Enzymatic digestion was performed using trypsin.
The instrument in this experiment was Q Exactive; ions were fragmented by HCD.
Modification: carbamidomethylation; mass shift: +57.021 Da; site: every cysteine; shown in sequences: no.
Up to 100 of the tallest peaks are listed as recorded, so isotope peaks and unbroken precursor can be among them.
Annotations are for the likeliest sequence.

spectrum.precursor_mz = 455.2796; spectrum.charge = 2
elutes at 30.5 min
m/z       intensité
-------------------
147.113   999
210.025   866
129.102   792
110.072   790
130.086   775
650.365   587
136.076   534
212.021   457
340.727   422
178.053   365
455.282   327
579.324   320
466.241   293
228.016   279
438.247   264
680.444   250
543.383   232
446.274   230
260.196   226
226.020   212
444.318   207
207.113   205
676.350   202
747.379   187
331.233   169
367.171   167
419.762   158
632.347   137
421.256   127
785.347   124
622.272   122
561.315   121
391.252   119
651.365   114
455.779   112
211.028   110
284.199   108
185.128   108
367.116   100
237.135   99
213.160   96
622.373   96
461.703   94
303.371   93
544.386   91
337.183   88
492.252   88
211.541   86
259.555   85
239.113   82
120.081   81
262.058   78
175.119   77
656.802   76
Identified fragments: Imm-H at 110.072; y1-H2O at 129.102; y1-NH3 at 130.086; y1 at 147.113; int. LA at 185.128; int. VL at 213.160; int. HV at 237.135; int. TH at 239.113; y2 at 260.196; int. VLA at 284.199; y3 at 331.233; y6++ at 340.727; b4 at 367.171; y7++ at 391.252; y8++ at 419.762; int. HVLA at 421.256; a5 at 438.247; y4 at 444.318; precursor-H2O++ at 446.274; precursor++ at 455.282; b5 at 466.241; y5 at 543.383; y5 M+1 at 544.386; b6-H2O at 561.315; b6 at 579.324; b7-H2O at 632.347; b7 at 650.365; b7 M+1 at 651.365; y6 at 680.444
Proposed sequence: AGTHVLAIK
Probability correct: 99%
Mods: none
Chemical formula: C41H72N12O11
Intensity explained: 64%
Precursor neutral mass: 908.545 Da
Stretches of unproven order: none